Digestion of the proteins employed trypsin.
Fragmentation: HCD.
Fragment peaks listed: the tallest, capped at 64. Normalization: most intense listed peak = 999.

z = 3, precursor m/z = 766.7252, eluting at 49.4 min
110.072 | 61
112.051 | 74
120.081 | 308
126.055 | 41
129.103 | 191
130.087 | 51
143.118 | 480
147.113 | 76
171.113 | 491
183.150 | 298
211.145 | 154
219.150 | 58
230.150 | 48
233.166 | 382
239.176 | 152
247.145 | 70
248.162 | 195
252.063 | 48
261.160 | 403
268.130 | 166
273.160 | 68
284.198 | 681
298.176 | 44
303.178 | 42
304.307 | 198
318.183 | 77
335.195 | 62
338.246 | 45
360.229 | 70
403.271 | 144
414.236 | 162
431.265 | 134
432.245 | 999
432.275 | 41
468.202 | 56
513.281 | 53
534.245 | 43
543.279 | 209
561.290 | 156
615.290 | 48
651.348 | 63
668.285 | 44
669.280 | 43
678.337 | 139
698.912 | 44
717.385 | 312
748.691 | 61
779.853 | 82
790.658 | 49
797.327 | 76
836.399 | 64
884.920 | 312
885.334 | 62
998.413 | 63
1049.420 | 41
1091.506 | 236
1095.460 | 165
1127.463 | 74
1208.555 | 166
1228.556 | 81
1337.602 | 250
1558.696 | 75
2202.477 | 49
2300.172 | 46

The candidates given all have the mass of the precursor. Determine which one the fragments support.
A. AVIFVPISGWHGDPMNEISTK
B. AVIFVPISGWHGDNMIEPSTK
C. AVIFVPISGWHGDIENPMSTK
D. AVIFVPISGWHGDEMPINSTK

Best fit: B
Count of matched b and y ions: 12 for A, 14 for B, 12 for C and 12 for D.

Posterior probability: 99%
Assigned peaks:
* 110.072 = Imm-H
* 120.081 = Imm-F
* 129.103 = y1-H2O
* 130.087 = y1-NH3
* 143.118 = a2
* 147.113 = y1
* 171.113 = b2
* 183.150 = internal-PI-CO
* 211.145 = internal-PI
* 219.150 = internal-FV-CO
* 230.150 = y2-H2O
* 233.166 = internal-IF-CO
* 247.145 = internal-FV
* 248.162 = y2
* 261.160 = internal-IF
* 284.198 = b3
* 298.176 = internal-PIS
* 335.195 = y3
* 360.229 = internal-VIF
* 403.271 = a4
* 414.236 = y4-H2O
* 431.265 = b4
* 432.245 = y4
* 468.202 = internal-SGWH
* 543.279 = y5-H2O
* 561.290 = y5
* 678.337 = internal-PISGWH
* 779.853 = y14 2+
* 836.399 = y15 2+
* 884.920 = y16 2+
* 1091.506 = y10
* 1228.556 = y11
* 1558.696 = y14